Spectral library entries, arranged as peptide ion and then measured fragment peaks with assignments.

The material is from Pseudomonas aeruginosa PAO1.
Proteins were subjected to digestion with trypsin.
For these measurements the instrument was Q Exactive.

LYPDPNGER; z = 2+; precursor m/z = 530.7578
84.081 12
86.097 39 L/I immonium
87.080 5
96.852 5
129.103 24
136.076 91 Y immonium
141.103 5
147.113 7
157.134 8
169.098 7
175.120 24 y1
178.054 5
183.125 14
185.093 14 int(PD-CO)
198.005 5
210.026 6
212.041 6
213.087 26 int(PD)
223.108 7
232.112 69
249.160 55 a2
260.106 16
277.156 6 b2
286.644 18 y5++
319.140 7
320.030 7
389.149 6
392.683 22 y7++
451.006 6
451.140 5
466.994 22
473.247 48
501.156 5
572.280 100 y5
620.302 12
673.366 21
687.312 15 y6
707.338 17
784.366 30 y7
802.404 39
ID confidence: strong

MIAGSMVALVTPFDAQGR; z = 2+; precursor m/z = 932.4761
129.102 13
175.118 18 y1
199.180 29
210.025 16
217.136 24 a2
218.096 13
226.118 13
227.175 22
246.090 18
260.196 13
276.167 13
359.173 19
431.236 28 y4
460.222 13 b5
501.278 54
508.239 16
526.249 19
729.374 29
734.351 12
761.369 12 b8
786.391 75
790.383 52 y7
833.416 14
891.429 84 y8
901.416 32
972.453 26
990.497 71 y9
1078.515 42
1103.580 48 y10
1130.526 20
1161.497 16
1174.619 100 y11
1207.559 32
1273.701 39 y12
1274.640 12
1290.554 23
1389.619 13
1393.639 44
1404.710 15
1464.676 17
ID confidence: very strong

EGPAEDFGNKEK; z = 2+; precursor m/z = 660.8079
129.102 41 y1-H2O
130.086 12 y1-NH3
147.113 29 y1
175.118 9
210.025 25
258.144 10 y2-H2O
266.113 85 b3-H2O
276.154 12 y2
284.123 8 b3
298.137 14 int(PAE)
309.155 43
337.150 39 b4-H2O
413.165 14 int(PAED)
466.191 14 b5-H2O
559.262 11 y10-NH3++
567.774 100 y10++
575.313 33 y5
596.288 50 y11++
651.800 97 p-H2O++
722.384 65 y6
820.366 10
837.410 93 y7
948.443 12 y8-H2O
966.453 87 y8
1037.486 54 y9
ID confidence: very strong